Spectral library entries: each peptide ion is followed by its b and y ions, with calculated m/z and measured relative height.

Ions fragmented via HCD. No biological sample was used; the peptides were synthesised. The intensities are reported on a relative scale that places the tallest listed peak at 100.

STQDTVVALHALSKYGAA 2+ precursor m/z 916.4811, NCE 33
(161.092,51) "y2"
(189.087,33) "b2"
(218.114,14) "y3"
(317.146,18) "b3"
(381.177,51) "y4"
(432.173,70) "b4"
(459.246,12) "y9 2+"
(509.272,44) "y5"
(533.220,85) "b5"
(596.304,77) "y6"
(632.289,48) "b6"
(709.388,52) "y7"
(731.357,21) "b7"
(758.412,20) "y15 2+"
(780.425,61) "y8"
(802.394,16) "b8"
(807.928,15) "b15 2+"
(822.441,26) "y16 2+"
(836.439,14) "b16 2+"
(871.957,21) "b17 2+"
(917.484,100) "y9"
(1030.568,54) "y10"
(1052.537,32) "b10"
(1101.605,82) "y11"
(1123.574,34) "b11"
(1200.674,90) "y12"
(1236.658,26) "b12"
(1299.742,29) "y13"
(1400.790,17) "y14"
(1515.817,17) "y15"

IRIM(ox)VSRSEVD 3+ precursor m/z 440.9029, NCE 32
(134.045,39) "y1"
(233.113,2) "y2"
(270.192,5) "b2"
(383.277,5) "b3"
(436.760,4) "b7 2+"
(480.276,6) "b8 2+"
(530.312,8) "b4"
(544.798,100) "b9 2+"
(594.332,5) "b10 2+"
(604.309,2) "y10 2+"
(605.289,2) "y5"
(692.321,7) "y6"
(791.389,3) "y7"

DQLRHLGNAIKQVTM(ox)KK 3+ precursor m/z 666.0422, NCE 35
(147.113,54) "y1"
(244.093,18) "b2"
(275.208,18) "y2"
(325.672,8) "b5 2+"
(357.177,6) "b3"
(382.214,9) "b6 2+"
(410.725,16) "b7 2+"
(422.243,8) "y3"
(439.760,10) "y7 2+"
(467.746,91) "b8 2+"
(496.302,2) "y8 2+"
(503.265,100) "b9 2+"
(513.278,13) "b4"
(523.291,13) "y4"
(559.807,12) "b10 2+"
(617.353,6) "y11 2+"
(622.359,11) "y5"
(623.854,7) "b11 2+"
(650.337,25) "b5"
(673.895,2) "y12 2+"
(687.884,17) "b12 2+"
(737.418,7) "b13 2+"
(750.418,16) "y6"
(763.421,11) "b6"
(787.942,3) "b14 2+"
(820.442,7) "b7"
(861.459,4) "b15 2+"
(878.513,18) "y7"
(925.507,3) "b16 2+"
(934.485,8) "b8"
(1005.522,14) "b9"
(1118.607,12) "b10"

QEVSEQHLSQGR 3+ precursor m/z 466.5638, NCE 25
(175.119,2) "y1"
(258.108,7) "b2"
(349.191,4) "y6 2+"
(413.220,9) "y7 2+"
(447.231,13) "y4"
(477.741,13) "y8 2+"
(521.257,100) "y9 2+"
(560.315,12) "y5"
(570.791,39) "y10 2+"
(635.313,7) "y11 2+"
(697.374,5) "y6"

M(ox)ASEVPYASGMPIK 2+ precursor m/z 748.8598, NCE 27
(147.113,2) "y1"
(219.080,25) "b2"
(306.112,6) "b3"
(357.250,10) "y3"
(435.154,20) "b4"
(482.252,2) "y9 2+"
(534.223,9) "b5"
(545.312,2) "y5"
(632.344,5) "y6"
(703.381,2) "y7"
(963.497,100) "y9"
(1062.565,16) "y10"
(1191.608,9) "y11"
(1278.640,13) "y12"
(1349.677,3) "y13"

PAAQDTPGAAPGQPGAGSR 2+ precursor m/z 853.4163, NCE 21
(169.097,2) "b2"
(175.119,4) "y1"
(240.134,6) "b3"
(319.172,5) "y3"
(368.193,14) "b4"
(447.231,2) "y5"
(483.220,28) "b5"
(544.284,52) "y6"
(561.786,3) "y13 2+"
(584.267,54) "b6"
(612.310,3) "y14 2+"
(672.342,2) "y7"
(681.320,3) "b7"
(733.853,6) "y16 2+"
(769.371,12) "y17 2+"
(809.379,23) "b9"
(826.417,100) "y9"
(880.416,70) "b10"
(897.454,29) "y10"
(968.491,3) "y11"
(1025.512,5) "y12"
(1122.565,93) "y13"
(1162.549,32) "b13"
(1223.613,25) "y14"
(1338.640,10) "y15"
(1387.660,3) "b16"
(1466.698,3) "y16"

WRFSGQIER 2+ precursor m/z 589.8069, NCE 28
(175.119,95) "y1"
(304.162,3) "y2"
(343.188,23) "b2"
(381.688,5) "b6 2+"
(417.246,4) "y3"
(490.256,4) "b3"
(496.767,12) "y8 2+"
(502.751,3) "b8 2+"
(545.304,5) "y4"
(577.288,6) "b4"
(602.326,15) "y5"
(689.358,29) "y6"
(762.368,34) "b6"
(836.426,100) "y7"
(875.452,28) "b7"
(1004.495,74) "b8"

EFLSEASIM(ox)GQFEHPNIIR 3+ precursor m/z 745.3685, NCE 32
(175.119,26) "y1"
(277.118,78) "b2"
(288.203,10) "y2"
(375.224,4) "y6 2+"
(390.202,15) "b3"
(477.234,2) "b4"
(513.280,3) "y8 2+"
(605.820,20) "y10 2+"
(612.383,100) "y5"
(679.338,46) "y11 2+"
(735.880,21) "y12 2+"
(749.442,38) "y6"
(779.396,41) "y13 2+"
(814.914,36) "y14 2+"
(878.484,18) "y7"
(879.436,22) "y15 2+"
(922.952,37) "y16 2+"
(979.494,14) "y17 2+"
(1025.553,26) "y8"
(1153.611,4) "y9"
(1210.633,26) "y10"
(1357.668,10) "y11"

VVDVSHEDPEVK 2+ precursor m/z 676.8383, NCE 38
(147.113,46) "y1"
(199.144,32) "b2"
(246.181,76) "y2"
(314.171,57) "b3"
(427.206,7) "y7 2+"
(472.277,100) "y4"
(587.304,13) "y5"
(716.346,13) "y6"
(766.373,9) "b7"
(853.405,9) "y7"
(881.400,31) "b8"
(940.437,25) "y8"
(1107.495,13) "b10"
(1154.532,14) "y10"

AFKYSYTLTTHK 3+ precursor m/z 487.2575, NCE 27
(147.113,8) "y1"
(193.113,1) "y3 2+"
(219.113,11) "b2"
(243.637,8) "y4 2+"
(284.172,20) "y2"
(299.155,1) "b5 2+"
(300.179,14) "y5 2+"
(347.208,3) "b3"
(350.703,12) "y6 2+"
(380.687,2) "b6 2+"
(385.219,21) "y3"
(431.211,9) "b7 2+"
(432.235,4) "y7 2+"
(475.751,3) "y8 2+"
(486.267,100) "y4"
(510.271,5) "b4"
(538.277,1) "b9 2+"
(557.282,13) "y9 2+"
(597.303,19) "b5"
(599.351,62) "y5"
(621.330,44) "y10 2+"
(657.330,2) "b11 2+"
(694.864,10) "y11 2+"
(700.399,33) "y6"
(760.366,18) "b6"
(861.414,15) "b7"
(863.462,5) "y7"
(950.494,6) "y8"
(974.498,1) "b8"
(1113.557,6) "y9"

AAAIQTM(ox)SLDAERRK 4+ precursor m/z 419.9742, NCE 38
(143.081,93) "b2"
(147.113,23) "y1"
(214.119,64) "b3"
(230.161,25) "y3 2+"
(294.682,2) "y4 2+"
(303.214,11) "y2"
(327.203,18) "b4"
(330.201,100) "y5 2+"
(387.714,25) "y6 2+"
(444.257,23) "y7 2+"
(455.261,3) "b5"
(459.315,16) "y3"
(487.773,77) "y8 2+"
(512.272,3) "y13 3+"
(561.290,10) "y9 2+"
(611.814,11) "y10 2+"
(675.843,7) "y11 2+"
(732.385,4) "y12 2+"
(774.422,2) "y6"